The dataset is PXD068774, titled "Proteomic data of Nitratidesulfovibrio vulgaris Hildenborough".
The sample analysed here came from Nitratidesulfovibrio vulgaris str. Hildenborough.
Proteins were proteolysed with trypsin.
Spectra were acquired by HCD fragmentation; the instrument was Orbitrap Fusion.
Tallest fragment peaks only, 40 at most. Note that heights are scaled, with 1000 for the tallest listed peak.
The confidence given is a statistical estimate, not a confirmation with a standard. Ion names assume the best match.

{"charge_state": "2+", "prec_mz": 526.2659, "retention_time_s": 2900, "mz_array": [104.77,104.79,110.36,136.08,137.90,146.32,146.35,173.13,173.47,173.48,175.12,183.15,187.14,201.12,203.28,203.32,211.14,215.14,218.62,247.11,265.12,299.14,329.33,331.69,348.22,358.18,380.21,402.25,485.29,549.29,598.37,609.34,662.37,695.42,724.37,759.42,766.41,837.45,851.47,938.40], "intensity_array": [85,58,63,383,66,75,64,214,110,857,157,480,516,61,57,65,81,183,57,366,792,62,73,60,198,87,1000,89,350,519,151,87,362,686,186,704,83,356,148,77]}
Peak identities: 136.08 -> imm Y, 175.12 -> y1, 183.15 -> PI-CO internal, 211.14 -> PI internal, 265.12 -> a2, 331.69 -> y5++, 348.22 -> y6-CH4SO++, 358.18 -> PIM(ox) internal, 380.21 -> y6++, 402.25 -> y3, 485.29 -> y4-CH4SO, 549.29 -> y4, 598.37 -> y5-CH4SO, 662.37 -> y5, 695.42 -> y6-CH4SO, 759.42 -> y6
Sequences that fit:
1. EYPIM(ox)LNR, firm
Chemical formula: C46H74N12O14S; Mass error: +0.4 ppm; Share of listed intensity explained: 61%; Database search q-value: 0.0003; Species: Nitratidesulfovibrio vulgaris; Neutral mass: 1050.517 Da